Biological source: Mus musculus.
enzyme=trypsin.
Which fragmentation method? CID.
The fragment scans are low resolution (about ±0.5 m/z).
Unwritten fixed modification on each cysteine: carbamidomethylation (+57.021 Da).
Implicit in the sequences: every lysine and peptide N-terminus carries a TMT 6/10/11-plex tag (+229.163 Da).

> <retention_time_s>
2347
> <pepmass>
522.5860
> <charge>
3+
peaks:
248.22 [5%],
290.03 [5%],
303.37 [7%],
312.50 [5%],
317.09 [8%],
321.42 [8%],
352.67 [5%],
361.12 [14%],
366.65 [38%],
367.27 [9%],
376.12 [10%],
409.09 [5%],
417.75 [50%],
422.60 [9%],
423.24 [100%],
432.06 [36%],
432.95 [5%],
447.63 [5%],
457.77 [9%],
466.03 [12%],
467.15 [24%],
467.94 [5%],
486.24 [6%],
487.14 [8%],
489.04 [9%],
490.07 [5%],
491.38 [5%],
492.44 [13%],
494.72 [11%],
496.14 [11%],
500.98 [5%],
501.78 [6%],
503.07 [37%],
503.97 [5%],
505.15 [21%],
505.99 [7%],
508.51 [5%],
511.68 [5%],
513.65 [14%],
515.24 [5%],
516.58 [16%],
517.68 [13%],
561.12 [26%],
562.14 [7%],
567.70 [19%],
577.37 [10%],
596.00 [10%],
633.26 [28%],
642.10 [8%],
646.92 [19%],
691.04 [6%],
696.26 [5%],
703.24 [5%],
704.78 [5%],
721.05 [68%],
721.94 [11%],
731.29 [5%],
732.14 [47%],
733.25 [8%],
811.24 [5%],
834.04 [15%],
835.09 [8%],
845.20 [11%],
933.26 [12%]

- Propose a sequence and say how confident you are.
  SCGVVLCEPCR
ID confidence: secure

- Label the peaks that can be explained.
  y3 (432.06) | y4 (561.12) | y5 (721.05) | y5 2+ (361.12) | y6 (834.04) | y6 2+ (417.75) | y7 (933.26) | y7 2+ (467.15) | b1 (317.09) | b4 (633.26) | b5 (732.14) | b5 2+ (366.65) | b6 (845.20) | b6 2+ (423.24) | b7 2+ (503.07) | b8 2+ (567.70) | b10 2+ (696.26) | y3 isotope (432.95) | y4 isotope (562.14) | y5 isotope (721.94) | b5 isotope (733.25) | y6 isotope (835.09)

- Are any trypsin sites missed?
  It has none.